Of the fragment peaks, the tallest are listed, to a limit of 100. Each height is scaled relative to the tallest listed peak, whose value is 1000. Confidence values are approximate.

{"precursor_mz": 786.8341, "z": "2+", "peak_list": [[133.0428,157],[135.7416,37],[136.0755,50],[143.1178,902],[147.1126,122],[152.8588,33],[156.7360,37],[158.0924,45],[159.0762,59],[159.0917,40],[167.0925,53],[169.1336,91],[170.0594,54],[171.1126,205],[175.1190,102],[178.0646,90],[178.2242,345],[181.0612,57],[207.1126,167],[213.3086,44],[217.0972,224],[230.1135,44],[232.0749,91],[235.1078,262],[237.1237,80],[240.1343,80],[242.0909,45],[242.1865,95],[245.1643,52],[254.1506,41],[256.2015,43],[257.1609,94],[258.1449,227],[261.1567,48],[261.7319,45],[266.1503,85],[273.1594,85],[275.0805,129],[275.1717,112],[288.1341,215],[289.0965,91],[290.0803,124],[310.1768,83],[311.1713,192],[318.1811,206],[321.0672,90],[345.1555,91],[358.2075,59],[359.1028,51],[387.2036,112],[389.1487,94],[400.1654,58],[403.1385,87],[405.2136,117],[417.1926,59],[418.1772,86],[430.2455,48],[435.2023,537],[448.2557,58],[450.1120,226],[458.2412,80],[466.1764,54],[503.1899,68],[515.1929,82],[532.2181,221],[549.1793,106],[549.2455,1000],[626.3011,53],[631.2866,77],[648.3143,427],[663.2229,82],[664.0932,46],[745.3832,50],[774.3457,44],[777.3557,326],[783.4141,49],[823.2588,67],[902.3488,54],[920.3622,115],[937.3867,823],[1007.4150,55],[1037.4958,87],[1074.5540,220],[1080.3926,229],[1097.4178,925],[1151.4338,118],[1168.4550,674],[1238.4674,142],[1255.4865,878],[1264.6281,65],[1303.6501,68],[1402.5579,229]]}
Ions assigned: 133.04 = C(cam) immonium, 143.12 = a2, 147.11 = y1, 159.08 = internal-SA, 171.11 = b2, 207.11 = internal-FS-CO, 217.10 = internal-FS-H2O, 232.07 = internal-AC[+57.0215], 235.11 = internal-FS, 257.16 = y2-H2O, 258.14 = y2-NH3, 261.16 = internal-IF, 275.08 = internal-NC[+57.0215], 275.17 = y2, 289.10 = internal-C[+57.0215]Q, 290.08 = internal-C[+57.0215]E, 318.18 = b3, 321.07 = internal-C[+57.0215]C[+57.0215], 387.20 = b4-H2O, 389.15 = internal-C[+57.0215]EV, 403.14 = internal-NC[+57.0215]Q, 405.21 = b4, 417.19 = y3-H2O, 418.18 = y3-NH3, 435.20 = y3, 450.11 = internal-C[+57.0215]C[+57.0215]E, 458.24 = b5-H2O, 466.18 = internal-FSAC[+57.0215], 503.19 = internal-C[+57.0215]EVN, 532.22 = y4-NH3, 549.18 = internal-C[+57.0215]C[+57.0215]EV, 549.25 = y4, 631.29 = y5-NH3, 648.31 = y5, 777.36 = y6, 920.36 = y7-NH3, 937.39 = y7, 1080.39 = y8-NH3, 1097.42 = y8, 1151.43 = y9-NH3, 1168.46 = y9, 1238.47 = y10-NH3, 1255.49 = y10, 1402.56 = y11
Call: GIFSAC[+57.0215]C[+57.0215]EVNC[+57.0215]QK
P(correct): 0.99
Mods: carbamidomethylation on C6, carbamidomethylation on C7 and carbamidomethylation on C11 | Calculated mass: 1571.6531 Da | Error: +0.4 ppm | Share of listed intensity explained: 75% | Bond coverage: 11 of 12 | Precursor neutral mass: 1571.654 Da | Order not shown by the fragments: G1-I2

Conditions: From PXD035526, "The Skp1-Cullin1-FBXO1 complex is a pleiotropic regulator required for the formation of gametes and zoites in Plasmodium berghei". The biological material was derived from Plasmodium berghei anka. Sample details: strain: ANKA; extract: anti-HA co-immunoprecipitation.